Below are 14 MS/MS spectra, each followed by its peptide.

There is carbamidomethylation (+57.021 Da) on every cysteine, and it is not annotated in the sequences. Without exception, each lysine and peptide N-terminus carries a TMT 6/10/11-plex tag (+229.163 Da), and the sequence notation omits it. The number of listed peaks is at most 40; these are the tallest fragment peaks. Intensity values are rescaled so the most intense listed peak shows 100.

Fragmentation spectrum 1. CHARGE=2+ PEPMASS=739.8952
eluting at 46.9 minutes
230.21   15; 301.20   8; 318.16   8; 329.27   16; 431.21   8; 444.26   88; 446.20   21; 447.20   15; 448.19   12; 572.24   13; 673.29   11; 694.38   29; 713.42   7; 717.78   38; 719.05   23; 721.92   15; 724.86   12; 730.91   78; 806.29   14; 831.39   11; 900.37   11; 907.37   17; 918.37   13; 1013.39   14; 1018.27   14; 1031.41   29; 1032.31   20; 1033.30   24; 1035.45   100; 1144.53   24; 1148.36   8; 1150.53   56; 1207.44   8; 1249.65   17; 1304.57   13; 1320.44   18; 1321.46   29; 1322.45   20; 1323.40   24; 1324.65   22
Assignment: VDQTSASILCR (0.99)
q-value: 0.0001
Peak assignments:
a1	301.20
y2-NH3	318.16
b1	329.27
y3-NH3	431.21
b2	444.26
b3	572.24
b4	673.29
y6	719.05
precursor-H2O^2+	730.91
y7	806.29
b6	831.39
b7-H2O	900.37
y8	907.37
b7	918.37
b8-H2O	1013.39
b8	1031.41
b8 13C	1032.31
y9	1035.45
b9	1144.53
y10	1150.53
b10	1304.57

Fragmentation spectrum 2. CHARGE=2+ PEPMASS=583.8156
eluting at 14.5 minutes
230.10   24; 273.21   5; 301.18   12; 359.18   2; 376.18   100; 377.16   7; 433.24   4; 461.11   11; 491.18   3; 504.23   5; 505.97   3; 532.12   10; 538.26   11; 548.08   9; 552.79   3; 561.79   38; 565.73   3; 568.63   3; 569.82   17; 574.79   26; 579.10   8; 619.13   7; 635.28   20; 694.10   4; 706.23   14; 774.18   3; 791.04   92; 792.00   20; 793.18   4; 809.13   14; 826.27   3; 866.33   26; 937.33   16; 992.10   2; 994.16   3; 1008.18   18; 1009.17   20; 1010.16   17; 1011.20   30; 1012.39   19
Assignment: ACASGDK (0.99)
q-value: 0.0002
Peak assignments:
a1	273.21
b1	301.18
y1-NH3	359.18
y1	376.18
y1 13C	377.16
a2	433.24
b2	461.11
y2	491.18
a3	504.23
b3	532.12
y3	548.08
precursor-H2O^2+	574.79
b4	619.13
y4	635.28
y5	706.23
b6-NH3	774.18
b6	791.04
b6 13C	792.00
y6	866.33

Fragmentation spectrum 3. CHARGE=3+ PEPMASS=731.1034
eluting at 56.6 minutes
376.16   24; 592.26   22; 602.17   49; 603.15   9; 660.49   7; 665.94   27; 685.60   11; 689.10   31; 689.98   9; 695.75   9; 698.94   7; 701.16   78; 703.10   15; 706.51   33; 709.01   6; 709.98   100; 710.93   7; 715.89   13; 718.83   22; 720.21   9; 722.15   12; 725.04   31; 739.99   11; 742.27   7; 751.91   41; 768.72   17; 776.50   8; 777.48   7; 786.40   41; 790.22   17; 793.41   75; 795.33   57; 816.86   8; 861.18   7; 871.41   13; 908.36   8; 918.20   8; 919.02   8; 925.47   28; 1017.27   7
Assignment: IKPGISEFATSPEK (0.99)
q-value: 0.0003
Peak assignments:
y1	376.16
b7^2+	592.26
y3	602.17
y3 13C	603.15
b8^2+	665.94
y4	689.10
y4 13C	689.98
b9^2+	701.16
precursor-H2O^3+	725.04
b10^2+	751.91
b11-H2O^2+	786.40
y5	790.22
b11^2+	795.33
y6	861.18
b13^2+	908.36
y13^2+	925.47

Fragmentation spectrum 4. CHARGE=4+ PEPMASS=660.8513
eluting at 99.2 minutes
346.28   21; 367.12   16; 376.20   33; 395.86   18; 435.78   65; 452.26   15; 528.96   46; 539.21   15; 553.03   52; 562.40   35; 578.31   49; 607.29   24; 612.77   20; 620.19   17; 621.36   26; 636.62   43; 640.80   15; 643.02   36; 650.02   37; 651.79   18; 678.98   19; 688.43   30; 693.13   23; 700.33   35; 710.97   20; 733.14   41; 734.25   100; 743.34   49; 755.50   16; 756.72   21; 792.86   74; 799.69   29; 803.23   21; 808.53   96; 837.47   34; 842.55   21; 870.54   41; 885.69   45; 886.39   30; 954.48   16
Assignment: LNYIHWVEDLIGHQDSDK (0.99)
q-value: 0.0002
Peak assignments:
y1	376.20
b5^2+	435.78
b6^2+ or y12^3+	528.96
y3	578.31
b3	620.19
y9^2+	621.36
y14^3+	636.62
b8^2+	643.02
y10^2+	678.98
b15^3+	688.43
y4	693.13
b9^2+	700.33
y11^2+	743.34
b10^2+	756.72
y12^2+	792.86
b5	870.54
y13^2+	885.69
y14^2+	954.48

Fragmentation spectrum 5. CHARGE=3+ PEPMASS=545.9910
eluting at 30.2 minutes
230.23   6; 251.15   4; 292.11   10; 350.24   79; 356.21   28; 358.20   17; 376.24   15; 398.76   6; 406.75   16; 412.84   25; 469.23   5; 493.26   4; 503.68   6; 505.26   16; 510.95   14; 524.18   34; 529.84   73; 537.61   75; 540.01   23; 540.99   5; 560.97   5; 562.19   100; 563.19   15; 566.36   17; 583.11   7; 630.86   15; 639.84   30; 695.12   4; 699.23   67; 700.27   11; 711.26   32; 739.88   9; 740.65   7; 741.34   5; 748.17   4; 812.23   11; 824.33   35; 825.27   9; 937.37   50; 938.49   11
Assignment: QPQQIIHGEK (0.99)
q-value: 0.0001
Peak assignments:
b3^2+	292.11
y4^2+	350.24
b4^2+	356.21
b1 or y1-H2O	358.20
y1	376.24
y5^2+	406.75
b5^2+	412.84
b6^2+	469.23
y2	505.26
b7^2+	537.61
precursor-H2O^3+	540.01
y3	562.19
y3 13C	563.19
b8^2+	566.36
b3	583.11
b9^2+ or y9-H2O^2+	630.86
y9^2+	639.84
y4	699.23
y4 13C	700.27
b4	711.26
y5	812.23
b5	824.33
b5 13C	825.27
b6	937.37
b6 13C	938.49

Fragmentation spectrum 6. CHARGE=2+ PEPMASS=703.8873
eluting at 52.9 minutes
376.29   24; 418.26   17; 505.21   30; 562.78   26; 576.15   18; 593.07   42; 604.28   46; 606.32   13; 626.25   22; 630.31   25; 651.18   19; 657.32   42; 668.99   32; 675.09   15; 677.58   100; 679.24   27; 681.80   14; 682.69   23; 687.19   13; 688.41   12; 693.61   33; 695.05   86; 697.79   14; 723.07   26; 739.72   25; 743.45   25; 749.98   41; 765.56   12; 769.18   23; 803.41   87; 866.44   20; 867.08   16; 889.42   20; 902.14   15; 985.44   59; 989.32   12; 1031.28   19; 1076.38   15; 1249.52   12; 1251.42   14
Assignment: TSWPNSEK (0.98)
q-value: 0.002
Peak assignments:
y1	376.29
b2	418.26
y2	505.21
a3	576.15
b3	604.28
precursor-H2O^2+	695.05
y5	803.41
y6	989.32
b7	1031.28
y7	1076.38

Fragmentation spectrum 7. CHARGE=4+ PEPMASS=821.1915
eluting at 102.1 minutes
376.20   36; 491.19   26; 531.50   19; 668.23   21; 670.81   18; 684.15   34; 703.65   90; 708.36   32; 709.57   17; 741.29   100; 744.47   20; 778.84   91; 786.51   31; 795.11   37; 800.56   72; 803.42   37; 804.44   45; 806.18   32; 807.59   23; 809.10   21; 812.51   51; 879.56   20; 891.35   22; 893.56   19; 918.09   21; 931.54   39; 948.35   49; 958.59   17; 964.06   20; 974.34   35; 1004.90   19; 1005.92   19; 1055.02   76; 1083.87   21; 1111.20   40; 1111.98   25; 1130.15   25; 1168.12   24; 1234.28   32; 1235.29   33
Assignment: TDMESSKEPGLFDLVIINDDLDK (0.90)
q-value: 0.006
Peak assignments:
y1	376.20
y2	491.19
y7^2+	531.50
b8^2+	684.15
b12^2+	891.35
y6	948.35
y15^2+	958.59
b14^2+	1004.90
b15^2+	1055.02
b16^2+	1111.20
b17^2+	1168.12

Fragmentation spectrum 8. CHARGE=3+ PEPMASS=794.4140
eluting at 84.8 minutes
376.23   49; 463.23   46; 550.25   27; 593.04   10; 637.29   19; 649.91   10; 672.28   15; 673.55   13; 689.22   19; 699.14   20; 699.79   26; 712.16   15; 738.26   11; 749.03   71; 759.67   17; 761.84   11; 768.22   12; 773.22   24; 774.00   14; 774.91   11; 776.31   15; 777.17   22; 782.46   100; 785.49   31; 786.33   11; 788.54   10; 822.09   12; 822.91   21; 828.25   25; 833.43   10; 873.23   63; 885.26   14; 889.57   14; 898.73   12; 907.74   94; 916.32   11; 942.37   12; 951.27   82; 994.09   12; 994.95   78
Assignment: YYVQDGDLDVVFTSSSK (0.99)
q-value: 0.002
Peak assignments:
y1	376.23
y2	463.23
y3	550.25
y4	637.29
b9^2+	649.91
b10^2+	699.79
y5	738.26
b11^2+	749.03
precursor-H2O^3+	788.54
b13^2+	873.23
b14^2+	916.32
y16^2+	994.95

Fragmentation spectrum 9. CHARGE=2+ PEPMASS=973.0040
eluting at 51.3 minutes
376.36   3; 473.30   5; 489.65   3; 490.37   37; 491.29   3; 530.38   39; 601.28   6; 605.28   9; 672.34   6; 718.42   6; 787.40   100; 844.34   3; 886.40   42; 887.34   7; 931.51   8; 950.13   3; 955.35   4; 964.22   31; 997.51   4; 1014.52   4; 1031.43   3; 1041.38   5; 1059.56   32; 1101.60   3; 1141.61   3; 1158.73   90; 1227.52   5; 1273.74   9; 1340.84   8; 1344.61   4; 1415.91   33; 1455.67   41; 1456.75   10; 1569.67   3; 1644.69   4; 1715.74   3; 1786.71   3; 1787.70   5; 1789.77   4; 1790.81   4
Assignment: AGGDAADGSQPALDNK (0.99)
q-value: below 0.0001
Peak assignments:
y1	376.36
y2-NH3	473.30
y2	490.37
y2 13C	491.29
b4	530.38
b5	601.28
y3	605.28
b6	672.34
y4	718.42
b7	787.40
b8	844.34
y6	886.40
y6 13C	887.34
b9	931.51
precursor-H2O^2+	964.22
y7-NH3	997.51
y7	1014.52
a10	1031.43
b10-H2O	1041.38
b10	1059.56
y8	1101.60
y9-NH3	1141.61
y9	1158.73
b12	1227.52
y10	1273.74
b13	1340.84
y11	1344.61
y12	1415.91
b14	1455.67
b14 13C	1456.75
y15	1644.69

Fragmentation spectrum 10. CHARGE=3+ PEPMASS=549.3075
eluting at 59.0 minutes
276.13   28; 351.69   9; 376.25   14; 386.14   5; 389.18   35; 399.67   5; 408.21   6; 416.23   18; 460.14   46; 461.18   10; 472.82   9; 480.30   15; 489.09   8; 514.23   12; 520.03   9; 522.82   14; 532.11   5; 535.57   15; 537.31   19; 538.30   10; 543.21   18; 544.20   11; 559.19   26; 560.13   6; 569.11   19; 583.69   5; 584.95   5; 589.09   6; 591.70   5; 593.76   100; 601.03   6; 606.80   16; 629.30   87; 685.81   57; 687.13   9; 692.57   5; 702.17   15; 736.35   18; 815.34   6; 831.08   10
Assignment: SSQGLEQQVAITR (0.99)
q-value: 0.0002
Peak assignments:
y2	276.13
a2	376.25
b2-H2O	386.14
y3	389.18
y7^2+	408.21
b6^2+	416.23
y4	460.14
y4 13C	461.18
y8^2+	472.82
b7^2+	480.30
b3-H2O	514.23
b3	532.11
precursor-H2O^3+	543.21
y5	559.19
y5 13C	560.13
b4	589.09
b9^2+	593.76
b10^2+	629.30
b11^2+	685.81
y6	687.13
b5	702.17
b12^2+	736.35
y7	815.34

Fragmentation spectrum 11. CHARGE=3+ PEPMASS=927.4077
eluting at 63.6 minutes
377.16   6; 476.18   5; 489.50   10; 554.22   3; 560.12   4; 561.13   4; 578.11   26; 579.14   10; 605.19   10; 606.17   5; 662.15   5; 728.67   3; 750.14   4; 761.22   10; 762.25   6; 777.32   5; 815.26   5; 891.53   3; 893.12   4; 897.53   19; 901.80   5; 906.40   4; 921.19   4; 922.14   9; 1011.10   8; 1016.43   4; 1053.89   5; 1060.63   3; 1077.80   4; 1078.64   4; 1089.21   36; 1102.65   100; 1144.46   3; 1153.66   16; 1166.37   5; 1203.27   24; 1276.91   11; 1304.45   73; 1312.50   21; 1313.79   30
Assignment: FVEGVCPFCGYEEARGDQCDR (0.99)
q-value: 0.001
Peak assignments:
b1	377.16
b2	476.18
y8^2+	489.50
y4-H2O	560.12
y4-NH3	561.13
y4	578.11
y4 13C	579.14
b3	605.19
b3 13C	606.17
b4	662.15
y12^2+	728.67
y6	750.14
b5	761.22
b5 13C	762.25
y7	906.40
b18^2+	1166.37

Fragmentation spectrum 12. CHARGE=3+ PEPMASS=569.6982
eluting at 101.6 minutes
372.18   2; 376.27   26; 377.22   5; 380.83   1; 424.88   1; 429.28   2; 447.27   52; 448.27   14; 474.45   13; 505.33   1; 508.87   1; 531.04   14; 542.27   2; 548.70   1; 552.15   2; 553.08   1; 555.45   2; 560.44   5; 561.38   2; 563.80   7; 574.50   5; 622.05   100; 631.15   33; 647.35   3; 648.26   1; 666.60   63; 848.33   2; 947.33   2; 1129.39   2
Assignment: LLTQYVLSLAK (0.99)
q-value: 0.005
Peak assignments:
y1	376.27
y1 13C	377.22
y2	447.27
y2 13C	448.27
b6^2+	474.45
b7^2+	531.04
y3	560.44
y3 13C	561.38
precursor-H2O^3+	563.80
b8^2+	574.50
b9-H2O^2+	622.05
b9^2+	631.15
y4	647.35
y4 13C	648.26
b10^2+	666.60

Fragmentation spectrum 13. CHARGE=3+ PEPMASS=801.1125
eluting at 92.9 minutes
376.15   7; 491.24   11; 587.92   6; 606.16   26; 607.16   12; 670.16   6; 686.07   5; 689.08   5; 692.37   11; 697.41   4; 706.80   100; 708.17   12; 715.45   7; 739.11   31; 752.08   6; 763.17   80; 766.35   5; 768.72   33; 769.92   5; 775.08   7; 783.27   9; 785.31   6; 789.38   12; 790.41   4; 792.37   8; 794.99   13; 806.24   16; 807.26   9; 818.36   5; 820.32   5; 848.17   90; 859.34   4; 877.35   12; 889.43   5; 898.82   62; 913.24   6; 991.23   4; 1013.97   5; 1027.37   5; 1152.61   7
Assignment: SPLSDAILGEQALAVTDDK (0.90)
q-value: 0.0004
Peak assignments:
y1	376.15
y2	491.24
y3	606.16
y3 13C	607.16
b12-H2O^2+	697.41
b12^2+	706.80
b13^2+	763.17
b6-NH3	783.27
y5-NH3 or b14-H2O^2+	789.38
y13-H2O^2+	792.37
precursor-H2O^3+	794.99
y5	806.24
y5 13C	807.26
b15^2+	848.17
y6-H2O	859.34
y6	877.35
b16-H2O^2+	889.43
b16^2+	898.82
b7	913.24

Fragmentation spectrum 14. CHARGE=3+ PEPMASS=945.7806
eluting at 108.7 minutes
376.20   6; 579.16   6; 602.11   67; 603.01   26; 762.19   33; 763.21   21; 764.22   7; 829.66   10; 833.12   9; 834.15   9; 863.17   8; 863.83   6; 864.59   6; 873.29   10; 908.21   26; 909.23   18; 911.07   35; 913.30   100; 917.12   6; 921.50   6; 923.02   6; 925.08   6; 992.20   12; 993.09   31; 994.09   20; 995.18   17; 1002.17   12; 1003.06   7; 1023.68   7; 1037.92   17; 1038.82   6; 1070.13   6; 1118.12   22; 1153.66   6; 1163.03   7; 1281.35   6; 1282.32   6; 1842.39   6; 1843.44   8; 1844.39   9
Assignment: EGYSELPYLDMESVCACPEK (0.90)
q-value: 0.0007
Peak assignments:
y1	376.20
b3	579.16
y3	602.11
y3 13C	603.01
y4	762.19
y5	833.12
b13-H2O^2+	863.17
b6	908.21
b6 13C	909.23
b14-H2O^2+ or b14-NH3^2+	913.30
y6 or b15-H2O^2+	993.09
b15^2+	1002.17
b16^2+	1037.92
b9	1281.35
b9 13C	1282.32

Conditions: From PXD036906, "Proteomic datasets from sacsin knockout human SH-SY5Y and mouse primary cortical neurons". Sample organism: Mus musculus. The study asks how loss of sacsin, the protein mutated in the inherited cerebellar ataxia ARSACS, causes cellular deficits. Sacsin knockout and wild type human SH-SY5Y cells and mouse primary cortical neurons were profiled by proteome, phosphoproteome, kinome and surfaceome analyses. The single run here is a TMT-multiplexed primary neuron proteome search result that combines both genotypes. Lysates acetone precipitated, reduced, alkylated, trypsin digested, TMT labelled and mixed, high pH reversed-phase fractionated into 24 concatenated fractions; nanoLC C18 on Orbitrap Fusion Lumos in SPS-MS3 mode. Enzyme: trypsin. Precursors were fragmented using CID. Fragments were measured at unit resolution, so match them within 0.5 m/z.